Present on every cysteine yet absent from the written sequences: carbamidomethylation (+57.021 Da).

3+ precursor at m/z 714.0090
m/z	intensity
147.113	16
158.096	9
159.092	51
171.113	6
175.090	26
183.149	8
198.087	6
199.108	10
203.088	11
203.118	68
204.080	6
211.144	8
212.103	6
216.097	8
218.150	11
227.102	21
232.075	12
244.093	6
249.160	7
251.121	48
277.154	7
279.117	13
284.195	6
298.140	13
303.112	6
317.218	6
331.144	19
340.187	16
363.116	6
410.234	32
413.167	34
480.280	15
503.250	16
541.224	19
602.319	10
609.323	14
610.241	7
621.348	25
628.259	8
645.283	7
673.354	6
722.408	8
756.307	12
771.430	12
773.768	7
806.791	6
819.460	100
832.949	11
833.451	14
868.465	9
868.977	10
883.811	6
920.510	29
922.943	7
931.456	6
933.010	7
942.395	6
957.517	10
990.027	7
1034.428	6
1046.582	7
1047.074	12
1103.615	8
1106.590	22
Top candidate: FMPEADQSQWTPLEYVAK
Posterior probability: 99%
Molecular formula: C98H142N22O30S | Backbone bonds with an ion: 10 of 17 | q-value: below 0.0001 | Protein: Dihydropteridine reductase (NEMVEDRAFT_v1g242045, A7S0R5) | Residues: 190-207 | Organism: Nematostella vectensis | Observed mass: 2139.005 Da
Ion assignments:
| m/z | ion |
|---|---|
| 147.11 | y1 |
| 218.15 | y2 |
| 317.22 | y3 |
| 480.28 | y4 |
| 609.32 | y5 |
| 722.41 | y6 |
| 819.46 | y7 |
| 410.23 | y7++ |
| 920.51 | y8 |
| 1106.59 | y9 |
| 931.46 | y16++ |
| 279.12 | b2 |
| 1034.43 | b9 |
| 922.94 | y16-NH3++ |
| 251.12 | a2 |
| 171.11 | internal VA |
| 183.15 | internal PL-CO |
| 198.09 | internal QS-H2O |
| 199.11 | internal TP |
| 211.14 | internal PL |
| 216.10 | internal QS |
| 227.10 | internal PE |
| 244.09 | internal DQ |
| 298.14 | internal PEA |
| 340.19 | internal PLE |
| 413.17 | internal PEAD |
| 503.25 | internal PLEY |
| 541.22 | internal PEADQ |
| 602.32 | internal PLEYV |
| 628.26 | internal PEADQS |
| 673.35 | internal PLEYVA |
| 159.09 | imm(W) |

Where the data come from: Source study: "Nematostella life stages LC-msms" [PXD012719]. Sample: Nematostella vectensis. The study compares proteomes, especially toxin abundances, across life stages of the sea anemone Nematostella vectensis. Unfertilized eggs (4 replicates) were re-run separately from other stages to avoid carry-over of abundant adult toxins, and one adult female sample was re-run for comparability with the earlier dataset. The peptides result from digestion with trypsin. How were the spectra acquired? On Q Exactive, using HCD.